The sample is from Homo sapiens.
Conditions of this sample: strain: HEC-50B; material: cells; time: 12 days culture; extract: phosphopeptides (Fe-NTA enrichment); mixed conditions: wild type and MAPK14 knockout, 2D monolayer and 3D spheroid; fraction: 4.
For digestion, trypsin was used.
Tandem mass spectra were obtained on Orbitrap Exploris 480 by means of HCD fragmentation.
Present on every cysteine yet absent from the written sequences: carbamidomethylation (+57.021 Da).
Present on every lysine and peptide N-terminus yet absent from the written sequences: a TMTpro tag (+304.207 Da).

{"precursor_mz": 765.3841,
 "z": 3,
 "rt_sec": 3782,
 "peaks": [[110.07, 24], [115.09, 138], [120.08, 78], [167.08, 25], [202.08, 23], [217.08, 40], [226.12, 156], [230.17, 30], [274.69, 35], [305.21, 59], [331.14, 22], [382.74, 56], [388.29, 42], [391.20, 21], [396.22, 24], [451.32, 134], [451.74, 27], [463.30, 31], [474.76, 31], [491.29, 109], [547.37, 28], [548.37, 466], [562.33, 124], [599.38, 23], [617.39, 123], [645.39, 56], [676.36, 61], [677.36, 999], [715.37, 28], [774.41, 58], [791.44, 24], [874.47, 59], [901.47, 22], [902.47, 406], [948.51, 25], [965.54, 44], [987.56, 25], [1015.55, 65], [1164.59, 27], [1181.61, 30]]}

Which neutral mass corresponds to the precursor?
2293.130 Da, which is the difference m/z − 1.00728 multiplied by 3.

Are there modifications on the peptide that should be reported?
Affirmative: phosphorylation on S12.

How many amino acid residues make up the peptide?
Length: 14 residues.

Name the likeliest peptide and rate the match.
WADPQISESNFS(ph)PK
Confidence: secure, 99%
Alternatives: none close

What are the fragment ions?
677.36 b3 | 548.37 y2 | 902.47 b5 | 226.12 internal PQ | 451.32 y1 | 562.33 b2 | 617.39 y3-H3PO4 | 491.29 b1 | 120.08 Imm-F | 1015.55 b6 | 874.47 a5 | 305.21 whole tag | 774.41 b4 | 382.74 y4-H3PO4(2+) | 965.54 y6-H3PO4 | 217.08 internal SE | 274.69 y2(2+) | 463.30 a1 | 1181.61 y8-H3PO4 | 715.37 y3 | 987.56 a6 | 202.08 internal SN